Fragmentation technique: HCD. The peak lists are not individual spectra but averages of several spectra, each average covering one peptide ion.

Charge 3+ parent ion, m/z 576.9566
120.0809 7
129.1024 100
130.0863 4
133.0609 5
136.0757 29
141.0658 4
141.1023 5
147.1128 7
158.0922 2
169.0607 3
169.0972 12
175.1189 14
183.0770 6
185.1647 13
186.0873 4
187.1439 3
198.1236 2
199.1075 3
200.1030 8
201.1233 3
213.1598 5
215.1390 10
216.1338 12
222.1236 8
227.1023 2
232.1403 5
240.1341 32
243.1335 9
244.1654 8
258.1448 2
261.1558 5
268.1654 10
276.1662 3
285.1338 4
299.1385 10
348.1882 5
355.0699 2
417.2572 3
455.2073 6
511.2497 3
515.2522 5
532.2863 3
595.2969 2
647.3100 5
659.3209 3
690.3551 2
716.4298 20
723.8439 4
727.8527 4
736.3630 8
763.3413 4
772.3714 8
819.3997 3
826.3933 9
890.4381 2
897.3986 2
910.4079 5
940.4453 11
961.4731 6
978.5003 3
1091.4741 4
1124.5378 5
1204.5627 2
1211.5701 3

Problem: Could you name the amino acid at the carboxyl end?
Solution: That is asparagine (N).

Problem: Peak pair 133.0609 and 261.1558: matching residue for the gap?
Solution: The spacing of 128.0949 matches lysine (K), whose residue mass is 128.0950.

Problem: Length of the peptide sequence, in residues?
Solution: 16 residues.

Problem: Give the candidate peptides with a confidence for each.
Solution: EKPAVLGHDEAAYSKN (confidence 99%)

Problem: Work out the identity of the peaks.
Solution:
133.0609: y1
136.0757: Y immonium
169.0972: b3-H2O++
240.1341: b2-H2O
258.1448: b2
261.1558: y2
268.1654: int(PAV)
348.1882: y3
511.2497: y4
727.8527: y14-NH3++
736.3630: y14++
897.3986: y8
1091.4741: y10
1204.5627: y11

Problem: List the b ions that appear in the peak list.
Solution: b2.

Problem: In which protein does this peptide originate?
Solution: Peptidoglycan-associated lipoprotein (pal, P0A912), residues 151 to 166.

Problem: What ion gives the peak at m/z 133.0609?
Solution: The peak at m/z 133.0609 is the ion y1, which here means the last residue (N), charge 1+.